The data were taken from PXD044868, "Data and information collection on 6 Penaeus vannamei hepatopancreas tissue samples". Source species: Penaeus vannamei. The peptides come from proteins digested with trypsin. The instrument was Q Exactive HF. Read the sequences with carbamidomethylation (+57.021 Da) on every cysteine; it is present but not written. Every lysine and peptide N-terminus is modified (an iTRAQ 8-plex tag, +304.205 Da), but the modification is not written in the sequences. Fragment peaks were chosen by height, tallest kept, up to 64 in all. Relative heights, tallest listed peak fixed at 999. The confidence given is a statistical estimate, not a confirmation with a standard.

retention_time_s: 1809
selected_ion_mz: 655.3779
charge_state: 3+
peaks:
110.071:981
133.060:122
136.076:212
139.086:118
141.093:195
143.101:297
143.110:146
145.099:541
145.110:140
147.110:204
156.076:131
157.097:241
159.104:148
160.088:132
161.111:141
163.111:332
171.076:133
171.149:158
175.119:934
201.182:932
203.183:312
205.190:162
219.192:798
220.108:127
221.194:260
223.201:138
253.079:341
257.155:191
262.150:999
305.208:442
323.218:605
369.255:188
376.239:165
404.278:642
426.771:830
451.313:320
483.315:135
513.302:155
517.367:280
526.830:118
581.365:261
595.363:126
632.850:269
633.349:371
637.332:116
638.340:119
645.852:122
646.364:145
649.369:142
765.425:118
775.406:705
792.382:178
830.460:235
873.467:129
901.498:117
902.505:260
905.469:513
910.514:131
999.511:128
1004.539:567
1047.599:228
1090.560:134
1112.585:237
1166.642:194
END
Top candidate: KDLSHPNEFIR
Reliability: firm
Close rivals: none in contention
Formula: C74[13C]14H142N24[15N]2O24 | Backbone bonds with an ion: 7 of 10 | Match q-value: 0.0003 | Protein match: Coatomer subunit beta (C7M84_009834, A0A3R7PHF2) | Measured neutral mass: 1963.112 Da | Residues the ladder does not order: P6-E8, F9-I10
Fragment annotation: 175.119: y1; 775.406: y6; 999.511: y8; 1112.585: y9; 369.255: b1++; 426.771: b2++; 483.315: b3++; 526.830: b4++; 595.363: b5++; 765.425: b8++; 830.460: b9-NH3++; 649.369: prec-H2O+++; 110.071: imm H